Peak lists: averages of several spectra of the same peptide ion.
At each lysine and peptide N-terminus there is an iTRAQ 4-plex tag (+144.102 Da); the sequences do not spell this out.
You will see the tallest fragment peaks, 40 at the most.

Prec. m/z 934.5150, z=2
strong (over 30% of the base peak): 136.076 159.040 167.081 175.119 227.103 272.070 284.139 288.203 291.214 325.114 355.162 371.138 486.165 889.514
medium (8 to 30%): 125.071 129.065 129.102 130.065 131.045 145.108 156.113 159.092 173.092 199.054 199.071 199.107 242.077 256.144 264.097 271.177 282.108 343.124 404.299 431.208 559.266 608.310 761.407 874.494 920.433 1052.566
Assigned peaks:
y1: 175.12
y2: 288.20
y7: 889.51
y8: 1052.57
y2-NH3: 271.18
PWF internal: 431.21
PWFQ internal: 559.27
imm Y: 136.08
imm W: 159.09
intact tag: 145.11
Candidate peptides:
- IPWFQYPIIYDIR - fairly high
Modified residues: only the fixed ones
Formula: C91[13C]3H134N19[15N]O20
Theoretical neutral mass: 1867.0154 Da
Bonds covered: 4 of 12
Order not fixed by the main ion series: I1-Q5, P7-D11

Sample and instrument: Sample organism: Plasmodium falciparum. Fragmentation mode: HCD.